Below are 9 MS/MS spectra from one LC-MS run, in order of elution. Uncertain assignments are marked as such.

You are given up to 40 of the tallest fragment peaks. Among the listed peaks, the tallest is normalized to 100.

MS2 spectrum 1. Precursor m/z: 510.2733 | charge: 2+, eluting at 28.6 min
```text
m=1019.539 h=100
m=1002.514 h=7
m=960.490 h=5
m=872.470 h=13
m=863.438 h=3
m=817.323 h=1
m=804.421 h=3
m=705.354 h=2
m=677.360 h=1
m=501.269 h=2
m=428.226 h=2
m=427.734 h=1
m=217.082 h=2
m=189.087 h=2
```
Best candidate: RPSGVSNRF
Conf.: 90%
Could also be: none
Measured neutral mass: 1018.532 Da
Ions assigned: b(8) 2+ 427.734 | p-H2O 2+ 501.269 | y(8) 863.438 | p 1019.539

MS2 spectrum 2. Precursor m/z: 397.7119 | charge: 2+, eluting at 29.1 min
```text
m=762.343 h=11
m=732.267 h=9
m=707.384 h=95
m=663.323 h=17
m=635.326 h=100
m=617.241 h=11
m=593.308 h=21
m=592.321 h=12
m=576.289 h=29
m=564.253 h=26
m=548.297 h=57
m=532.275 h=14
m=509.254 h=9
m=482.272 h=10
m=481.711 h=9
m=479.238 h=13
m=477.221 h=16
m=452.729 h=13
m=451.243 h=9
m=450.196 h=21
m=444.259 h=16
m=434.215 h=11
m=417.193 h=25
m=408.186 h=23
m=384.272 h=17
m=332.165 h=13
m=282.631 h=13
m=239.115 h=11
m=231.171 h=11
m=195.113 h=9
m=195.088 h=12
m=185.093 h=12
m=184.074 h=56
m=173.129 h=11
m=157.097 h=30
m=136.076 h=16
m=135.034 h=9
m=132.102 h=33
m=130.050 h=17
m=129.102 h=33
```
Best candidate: SPQGHGVL
Conf.: 98%
Could also be: none
Measured neutral mass: 793.409 Da
Ions assigned: y(1) 132.102 | a(2) 157.097 | b(2) 185.093 | y(2) 231.171 | b(6) 2+ 282.631 | b(7) 2+ 332.165 | int PQGHG 477.221 | y(5) 482.272 | b(6) 564.253 | int PQGHGV 576.289 | y(6)-NH3 593.308 | a(7) 635.326 | b(7) 663.323 | y(7) 707.384

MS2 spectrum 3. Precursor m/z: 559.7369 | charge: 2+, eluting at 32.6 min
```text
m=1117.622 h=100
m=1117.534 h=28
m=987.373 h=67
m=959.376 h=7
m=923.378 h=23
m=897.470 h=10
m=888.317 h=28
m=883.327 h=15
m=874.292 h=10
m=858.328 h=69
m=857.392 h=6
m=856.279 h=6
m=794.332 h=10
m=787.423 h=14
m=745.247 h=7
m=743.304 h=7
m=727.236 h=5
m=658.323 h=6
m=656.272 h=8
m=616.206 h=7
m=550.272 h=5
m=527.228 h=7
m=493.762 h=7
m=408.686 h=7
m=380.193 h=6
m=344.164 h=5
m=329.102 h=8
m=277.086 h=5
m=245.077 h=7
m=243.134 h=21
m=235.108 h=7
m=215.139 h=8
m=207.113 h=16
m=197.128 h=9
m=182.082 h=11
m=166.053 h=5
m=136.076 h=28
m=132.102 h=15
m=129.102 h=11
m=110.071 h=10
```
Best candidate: IEHM[Oxidation]ESDEL
Conf.: 99%
Could also be: none
Measured neutral mass: 1117.459 Da
Ions assigned: imm H 110.071 | y(1) 132.102 | a(2) 215.139 | b(2) 243.134 | b(3) 380.193 | b(4) 527.228 | b(5) 656.272 | b(6) 743.304 | b(7)-CH4SO 794.332 | b(7) 858.328 | b(8)-CH4SO 923.378 | a(8) 959.376 | b(8) 987.373

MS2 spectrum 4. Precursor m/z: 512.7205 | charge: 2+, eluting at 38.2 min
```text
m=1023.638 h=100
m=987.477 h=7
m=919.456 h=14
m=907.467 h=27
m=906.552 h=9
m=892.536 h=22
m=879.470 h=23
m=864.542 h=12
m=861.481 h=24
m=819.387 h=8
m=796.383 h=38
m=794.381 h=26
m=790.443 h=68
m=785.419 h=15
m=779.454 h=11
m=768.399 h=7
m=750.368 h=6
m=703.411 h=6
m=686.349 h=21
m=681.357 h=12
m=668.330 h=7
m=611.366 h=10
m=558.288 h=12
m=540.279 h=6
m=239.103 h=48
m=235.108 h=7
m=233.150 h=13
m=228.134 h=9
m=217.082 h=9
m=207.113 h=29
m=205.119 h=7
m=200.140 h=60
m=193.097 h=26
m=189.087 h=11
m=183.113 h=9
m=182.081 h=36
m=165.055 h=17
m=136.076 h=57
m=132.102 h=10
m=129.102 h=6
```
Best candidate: SEDTTEETL
Conf.: 70%
Could also be: ESETDTETI (prob. 20%)
Different peptides fit this precursor.
Measured neutral mass: 1023.426 Da
Ions assigned, assuming the first: y(1) 132.102 | a(2) 189.087 | b(2) 217.082 | y(2) 233.150
Looks chimeric with: NLDKNTVGY, 2+, precursor 512.26. Ions: y(1) 182.081 | b(2) 228.134 | y(2) 239.103 | y(6) 681.357 | b(6) 686.349 | b(7) 785.419 | y(7) 796.383

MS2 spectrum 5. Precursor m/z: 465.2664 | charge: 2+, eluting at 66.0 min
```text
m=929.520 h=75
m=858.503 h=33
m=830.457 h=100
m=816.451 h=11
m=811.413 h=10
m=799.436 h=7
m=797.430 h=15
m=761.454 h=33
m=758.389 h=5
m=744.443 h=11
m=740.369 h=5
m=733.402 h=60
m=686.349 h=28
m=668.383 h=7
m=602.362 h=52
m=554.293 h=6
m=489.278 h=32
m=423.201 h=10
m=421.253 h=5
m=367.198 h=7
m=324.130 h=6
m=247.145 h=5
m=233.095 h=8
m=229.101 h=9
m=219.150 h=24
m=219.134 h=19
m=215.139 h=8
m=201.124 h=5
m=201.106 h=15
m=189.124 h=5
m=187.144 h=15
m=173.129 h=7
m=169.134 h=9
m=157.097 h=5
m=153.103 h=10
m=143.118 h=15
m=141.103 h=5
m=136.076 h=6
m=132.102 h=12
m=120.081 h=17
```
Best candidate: VPMISGRGL
Conf.: 99%
Could also be: none
Measured neutral mass: 928.518 Da
Ions assigned: y(1) 132.102 | a(2) 169.134 | y(2) 189.124 | y(5) 489.278 | y(6) 602.362 | y(7) 733.402 | y(8) 830.457 | p 929.520

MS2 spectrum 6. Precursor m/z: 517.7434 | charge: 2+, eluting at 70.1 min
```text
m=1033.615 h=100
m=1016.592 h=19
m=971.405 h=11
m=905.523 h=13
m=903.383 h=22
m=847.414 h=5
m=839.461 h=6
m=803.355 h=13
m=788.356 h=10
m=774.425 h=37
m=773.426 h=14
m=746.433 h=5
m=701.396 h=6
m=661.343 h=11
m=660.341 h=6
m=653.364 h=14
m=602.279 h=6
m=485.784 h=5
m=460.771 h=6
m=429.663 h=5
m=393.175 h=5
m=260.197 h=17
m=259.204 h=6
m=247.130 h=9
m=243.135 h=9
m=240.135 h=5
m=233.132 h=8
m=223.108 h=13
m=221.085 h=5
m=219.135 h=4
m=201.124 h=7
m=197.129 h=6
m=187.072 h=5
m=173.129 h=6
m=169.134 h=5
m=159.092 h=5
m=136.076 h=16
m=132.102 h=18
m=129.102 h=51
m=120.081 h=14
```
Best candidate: KEGDTAWDL
Conf.: 90%
Could also be: none
Measured neutral mass: 1033.472 Da
Ions assigned: y(1) 132.102 | imm W 159.092 | b(2)-H2O 240.135 | y(2) 247.130 | b(6) 602.279 | b(7) 788.356 | b(8) 903.383

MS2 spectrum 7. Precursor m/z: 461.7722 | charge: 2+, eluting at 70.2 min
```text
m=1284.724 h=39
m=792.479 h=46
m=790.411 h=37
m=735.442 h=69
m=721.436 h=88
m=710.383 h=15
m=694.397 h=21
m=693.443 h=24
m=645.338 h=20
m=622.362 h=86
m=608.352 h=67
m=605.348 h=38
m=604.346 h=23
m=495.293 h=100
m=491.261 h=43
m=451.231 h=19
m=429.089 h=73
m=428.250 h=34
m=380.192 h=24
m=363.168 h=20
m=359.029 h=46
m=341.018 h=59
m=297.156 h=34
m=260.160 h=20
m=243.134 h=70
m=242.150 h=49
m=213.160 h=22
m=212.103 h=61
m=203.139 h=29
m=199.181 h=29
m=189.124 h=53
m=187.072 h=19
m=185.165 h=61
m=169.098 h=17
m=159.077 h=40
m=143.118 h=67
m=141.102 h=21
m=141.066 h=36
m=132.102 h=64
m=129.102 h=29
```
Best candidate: VIAPNPAQL
Conf.: 99%
Could also be: none
Measured neutral mass: 921.530 Da
Ions assigned: y(1) 132.102 | a(2) 185.165 | b(2) 213.160 | y(2)-H2O 242.150 | y(2)-NH3 243.134 | y(2) 260.160 | int PAQ 297.156 | int APNP 380.192 | y(4) 428.250 | b(5) 495.293 | y(7) 710.383

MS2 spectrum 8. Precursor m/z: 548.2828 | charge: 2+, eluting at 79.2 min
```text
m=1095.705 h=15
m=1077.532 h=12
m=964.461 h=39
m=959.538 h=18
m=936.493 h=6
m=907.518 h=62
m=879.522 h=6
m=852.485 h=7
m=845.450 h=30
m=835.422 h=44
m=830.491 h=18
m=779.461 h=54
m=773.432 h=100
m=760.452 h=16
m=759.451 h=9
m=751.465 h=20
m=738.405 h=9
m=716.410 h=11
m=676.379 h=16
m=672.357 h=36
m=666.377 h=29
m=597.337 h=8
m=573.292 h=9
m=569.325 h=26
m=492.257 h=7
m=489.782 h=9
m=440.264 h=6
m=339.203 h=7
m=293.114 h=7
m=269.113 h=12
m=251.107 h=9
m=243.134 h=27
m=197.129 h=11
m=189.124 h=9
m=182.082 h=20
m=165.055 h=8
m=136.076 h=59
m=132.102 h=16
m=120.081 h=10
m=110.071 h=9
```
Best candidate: KESLDVYEL
Conf.: 99%
Could also be: none
Measured neutral mass: 1094.551 Da
Ions assigned: y(1) 132.102 | imm Y 136.076 | y(2)-H2O 243.134 | b(5) 573.292 | b(6) 672.357 | b(7) 835.422 | b(8) 964.461

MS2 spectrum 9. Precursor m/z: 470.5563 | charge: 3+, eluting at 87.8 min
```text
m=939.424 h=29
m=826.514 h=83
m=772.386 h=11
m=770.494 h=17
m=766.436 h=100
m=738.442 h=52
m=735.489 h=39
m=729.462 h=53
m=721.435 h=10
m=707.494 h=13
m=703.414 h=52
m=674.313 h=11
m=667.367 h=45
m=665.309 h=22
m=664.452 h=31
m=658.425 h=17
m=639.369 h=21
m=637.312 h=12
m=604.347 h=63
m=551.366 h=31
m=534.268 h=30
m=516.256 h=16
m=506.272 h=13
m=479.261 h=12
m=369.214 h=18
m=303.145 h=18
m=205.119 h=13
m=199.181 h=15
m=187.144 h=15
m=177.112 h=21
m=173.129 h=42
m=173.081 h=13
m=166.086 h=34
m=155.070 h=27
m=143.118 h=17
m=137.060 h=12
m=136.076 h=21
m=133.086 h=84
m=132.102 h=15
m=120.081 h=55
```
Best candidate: REFTMAEIEHF
Conf.: 99%
Could also be: none
Measured neutral mass: 1408.647 Da
Ions assigned: imm F 120.081 | y(1) 166.086 | y(2) 303.145 | a(4) 506.272 | b(4)-H2O 516.256 | b(4) 534.268 | a(5) 637.312 | b(5) 665.309 | y(5) 674.313

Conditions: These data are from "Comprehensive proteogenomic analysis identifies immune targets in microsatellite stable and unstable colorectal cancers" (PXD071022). organism=Homo sapiens. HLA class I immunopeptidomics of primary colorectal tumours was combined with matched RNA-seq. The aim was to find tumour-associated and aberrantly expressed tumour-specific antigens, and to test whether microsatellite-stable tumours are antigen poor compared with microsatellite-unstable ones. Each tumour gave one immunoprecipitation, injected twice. Experimental condition: material: primary tumor tissue (colon); clinical group: colorectal adenocarcinoma; extract: HLA class I peptides (W6/32 immunoprecipitation). No protease step here; the peptides were measured undigested. Acquired on Orbitrap Ascend.